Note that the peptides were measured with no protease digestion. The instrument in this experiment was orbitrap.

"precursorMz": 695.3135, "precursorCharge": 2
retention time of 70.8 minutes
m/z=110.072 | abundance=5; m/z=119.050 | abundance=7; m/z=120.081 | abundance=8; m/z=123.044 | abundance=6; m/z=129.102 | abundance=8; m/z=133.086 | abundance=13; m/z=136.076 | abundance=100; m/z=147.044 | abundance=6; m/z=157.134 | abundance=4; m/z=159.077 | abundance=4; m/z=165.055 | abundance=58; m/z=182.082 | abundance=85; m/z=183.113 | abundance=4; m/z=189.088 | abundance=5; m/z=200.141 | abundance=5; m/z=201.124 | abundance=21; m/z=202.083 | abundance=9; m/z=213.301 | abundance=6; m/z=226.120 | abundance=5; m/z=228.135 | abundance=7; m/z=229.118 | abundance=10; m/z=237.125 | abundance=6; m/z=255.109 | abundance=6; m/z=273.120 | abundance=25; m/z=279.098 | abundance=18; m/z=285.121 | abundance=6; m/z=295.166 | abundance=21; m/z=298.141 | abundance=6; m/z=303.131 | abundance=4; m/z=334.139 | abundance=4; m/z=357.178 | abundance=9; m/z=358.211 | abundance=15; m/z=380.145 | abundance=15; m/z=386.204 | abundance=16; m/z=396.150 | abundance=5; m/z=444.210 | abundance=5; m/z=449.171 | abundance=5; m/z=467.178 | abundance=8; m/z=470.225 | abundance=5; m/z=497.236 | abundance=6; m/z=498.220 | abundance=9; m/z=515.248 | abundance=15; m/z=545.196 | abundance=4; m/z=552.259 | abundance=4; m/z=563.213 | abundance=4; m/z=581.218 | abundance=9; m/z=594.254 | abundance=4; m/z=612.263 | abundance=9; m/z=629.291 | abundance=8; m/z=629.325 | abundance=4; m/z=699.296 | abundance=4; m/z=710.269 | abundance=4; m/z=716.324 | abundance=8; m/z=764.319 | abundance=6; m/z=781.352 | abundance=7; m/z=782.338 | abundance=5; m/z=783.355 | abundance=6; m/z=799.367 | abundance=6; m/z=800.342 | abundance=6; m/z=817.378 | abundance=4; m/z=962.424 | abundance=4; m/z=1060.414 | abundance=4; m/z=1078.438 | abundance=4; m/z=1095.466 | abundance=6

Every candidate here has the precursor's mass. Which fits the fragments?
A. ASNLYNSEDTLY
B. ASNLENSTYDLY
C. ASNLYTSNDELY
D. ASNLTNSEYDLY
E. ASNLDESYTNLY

B. Count the b and y ions that match: 6 for A, 10 for B, 6 for C, 7 for D and 6 for E.

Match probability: 99%
Peak identities: [(136.076, "imm Y"), (182.082, "y1"), (273.120, "b3"), (295.166, "y2"), (201.124, "DL-CO internal"), (279.098, "YD internal"), (386.204, "b4"), (380.145, "TYD internal"), (358.211, "a4"), (515.248, "b5"), (229.118, "DL internal"), (498.220, "b5-NH3"), (202.083, "SN internal"), (612.263, "b6-NH3"), (357.178, "NLE internal"), (467.178, "STYD internal"), (716.324, "b7"), (629.291, "b6"), (228.135, "NL internal"), (497.236, "b5-H2O"), (1095.466, "b10"), (255.109, "b3-H2O"), (799.367, "b8-H2O"), (800.342, "b8-NH3"), (285.121, "NST-H2O internal"), (200.141, "NL-CO internal"), (189.088, "ST internal"), (444.210, "SNLE internal"), (1078.438, "b10-NH3"), (303.131, "NST internal"), (699.296, "b7-NH3"), (962.424, "b9-H2O"), (817.378, "b8"), (159.077, "b2")]